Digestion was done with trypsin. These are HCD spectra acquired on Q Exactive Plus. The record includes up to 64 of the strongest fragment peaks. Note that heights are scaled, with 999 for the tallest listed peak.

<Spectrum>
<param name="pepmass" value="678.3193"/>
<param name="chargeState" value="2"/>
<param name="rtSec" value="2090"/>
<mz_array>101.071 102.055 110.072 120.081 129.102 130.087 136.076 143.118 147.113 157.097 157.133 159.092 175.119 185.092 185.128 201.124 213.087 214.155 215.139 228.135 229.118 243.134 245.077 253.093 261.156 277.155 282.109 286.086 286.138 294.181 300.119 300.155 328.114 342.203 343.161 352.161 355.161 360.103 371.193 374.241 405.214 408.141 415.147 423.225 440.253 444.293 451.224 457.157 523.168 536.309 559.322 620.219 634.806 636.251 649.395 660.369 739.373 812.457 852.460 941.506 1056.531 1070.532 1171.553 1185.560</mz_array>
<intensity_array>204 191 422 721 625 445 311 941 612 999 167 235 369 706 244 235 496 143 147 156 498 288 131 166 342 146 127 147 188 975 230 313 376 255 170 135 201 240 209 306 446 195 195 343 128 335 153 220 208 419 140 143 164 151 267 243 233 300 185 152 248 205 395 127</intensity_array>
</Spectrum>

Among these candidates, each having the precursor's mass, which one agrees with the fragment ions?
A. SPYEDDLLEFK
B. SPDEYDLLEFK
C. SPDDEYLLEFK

Which one? C, SPDDEYLLEFK. In terms of matched b and y ions, the counts are 8 for A, 10 for B and 13 for C.

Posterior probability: 99%
Interpreted peaks:
ion	m/z
immonium E	102.055
immonium F	120.081
y1-H2O	129.102
y1-NH3	130.087
immonium Y	136.076
y1	147.113
a2	157.097
b2	185.092
int(PD)	213.087
int(LE-CO)	215.139
int(LE)	243.134
int(DE)	245.077
y2-NH3	277.155
b3-H2O	282.109
y2	294.181
b3	300.119
int(PDD)	328.114
int(DDE)	360.103
y3-H2O	405.214
int(DEY)	408.141
b4	415.147
y3	423.225
int(PDDE)	457.157
int(DDEY)	523.168
y4	536.309
int(PDDEY)	620.219
y10^2+	634.806
y5	649.395
y6	812.457
y7	941.506
y8	1056.531
y9	1171.553